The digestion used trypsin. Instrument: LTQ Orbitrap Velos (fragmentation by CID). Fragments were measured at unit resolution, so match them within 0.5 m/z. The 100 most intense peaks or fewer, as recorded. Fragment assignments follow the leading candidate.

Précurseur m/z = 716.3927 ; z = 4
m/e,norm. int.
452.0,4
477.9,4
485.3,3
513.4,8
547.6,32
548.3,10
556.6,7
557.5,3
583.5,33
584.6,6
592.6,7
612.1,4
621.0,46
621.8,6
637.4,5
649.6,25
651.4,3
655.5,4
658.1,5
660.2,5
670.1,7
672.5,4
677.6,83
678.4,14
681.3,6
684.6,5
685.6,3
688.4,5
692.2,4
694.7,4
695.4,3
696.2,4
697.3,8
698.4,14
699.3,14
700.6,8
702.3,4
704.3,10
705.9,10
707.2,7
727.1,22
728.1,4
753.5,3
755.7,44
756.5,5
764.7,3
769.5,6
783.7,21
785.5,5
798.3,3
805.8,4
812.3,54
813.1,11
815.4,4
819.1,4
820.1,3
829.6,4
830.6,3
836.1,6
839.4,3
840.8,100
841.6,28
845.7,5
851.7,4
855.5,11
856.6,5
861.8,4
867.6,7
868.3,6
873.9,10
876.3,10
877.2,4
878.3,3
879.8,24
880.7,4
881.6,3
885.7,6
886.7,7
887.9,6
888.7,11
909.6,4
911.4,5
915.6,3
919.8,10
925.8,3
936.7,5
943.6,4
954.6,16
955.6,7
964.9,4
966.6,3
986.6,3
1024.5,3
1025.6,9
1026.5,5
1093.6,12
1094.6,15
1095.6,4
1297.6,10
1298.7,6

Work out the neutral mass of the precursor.
Subtract 1.00728 from the m/z and multiply the result by 4: 2861.542 Da.

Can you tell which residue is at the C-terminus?
Lysine [K].

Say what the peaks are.
y6 at 672.5, y7 +P at 769.5, y11 at 1093.6, y11^2 at 547.6, y13^2 +IM[+15.9949] at 677.6, y14^2 +V at 727.1, y15^2 +L at 783.7, y17^2 +GG at 840.8, y18^2 +A at 876.3, y19^2 +S at 919.8, y27^3 at 879.8, b8 at 855.5, b9 +V at 954.6, b10 +A at 1025.6, b14 at 1297.6, b14^2 at 649.6, b15^2 +L at 705.9, b16^2 +V at 755.7, b11-H2O at 1094.6, y12^2 or b13^2 at 621.0, y16^2 or b17^2 at 812.3, b8 iso1 at 856.6, b9 iso1 at 955.6, b10 iso1 at 1026.5, b11-H2O iso1 at 1095.6, b14 iso1 at 1298.7

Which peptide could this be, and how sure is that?
LLIGDDEVVASAGGLVIM[+15.9949]PAGVPHAVFAK 99%

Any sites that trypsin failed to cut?
No.